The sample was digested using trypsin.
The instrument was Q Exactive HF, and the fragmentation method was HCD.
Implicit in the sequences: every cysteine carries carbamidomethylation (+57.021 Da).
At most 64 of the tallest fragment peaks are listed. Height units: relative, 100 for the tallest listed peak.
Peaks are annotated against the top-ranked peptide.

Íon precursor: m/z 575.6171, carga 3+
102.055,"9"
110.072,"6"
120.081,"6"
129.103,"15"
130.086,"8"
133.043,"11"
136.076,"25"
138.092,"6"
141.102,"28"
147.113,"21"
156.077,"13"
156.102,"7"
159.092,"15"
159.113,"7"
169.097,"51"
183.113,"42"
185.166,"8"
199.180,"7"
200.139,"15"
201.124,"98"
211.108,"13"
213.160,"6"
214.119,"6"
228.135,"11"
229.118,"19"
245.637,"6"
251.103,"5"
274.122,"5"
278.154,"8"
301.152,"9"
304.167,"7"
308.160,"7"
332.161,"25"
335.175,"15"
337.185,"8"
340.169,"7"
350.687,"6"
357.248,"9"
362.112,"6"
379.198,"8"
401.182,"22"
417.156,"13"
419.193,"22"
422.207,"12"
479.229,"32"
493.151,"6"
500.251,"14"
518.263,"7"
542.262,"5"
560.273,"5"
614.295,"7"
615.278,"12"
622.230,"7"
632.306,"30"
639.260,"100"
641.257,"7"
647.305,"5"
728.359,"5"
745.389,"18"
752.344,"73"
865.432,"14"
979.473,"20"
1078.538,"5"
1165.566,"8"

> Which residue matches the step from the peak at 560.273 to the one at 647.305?
They sit 87.032 apart, and that matches serine (S) (residue mass 87.032).

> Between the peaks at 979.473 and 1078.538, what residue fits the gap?
Subtraction gives 99.065, which matches the residue mass of valine (V) (99.068).

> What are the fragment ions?
147.113 is y1, 278.154 is y2, 335.175 is y3, 422.207 is y4, 479.229 is y5, 639.260 is y6, 752.344 is y7, 865.432 is y8, 979.473 is y9, 1078.538 is y10, 1165.566 is y11, 229.118 is b2, 560.273 is b5, 647.305 is b6, 129.103 is y1-H2O, 130.086 is y1-NH3, 622.230 is y6-NH3, 211.108 is b2-H2O, 308.160 is b3-H2O, 379.198 is b4-H2O, 542.262 is b5-H2O, 728.359 is b7-H2O, 102.055 is a1, 201.124 is a2, 141.102 is internal-PA-CO, 169.097 is internal-PA, 200.139 is internal-NI-CO, 214.119 is internal-VN, 228.135 is internal-NI, 251.103 is internal-YS, 274.122 is internal-IC, 301.152 is internal-SVN, 332.161 is internal-PAY, 362.112 is internal-CGSG, 419.193 is internal-PAYS, 518.263 is internal-PAYSV, 632.306 is internal-PAYSVN, 133.043 is imm. C(cam), 136.076 is imm. Y

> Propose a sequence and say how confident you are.
#1 EVPAYSVNIICGSGMK, 99%

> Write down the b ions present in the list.
b2, b5 and b6.

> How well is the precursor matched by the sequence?
The mass error is +1.2 ppm, as the calculated m/z is 575.6164.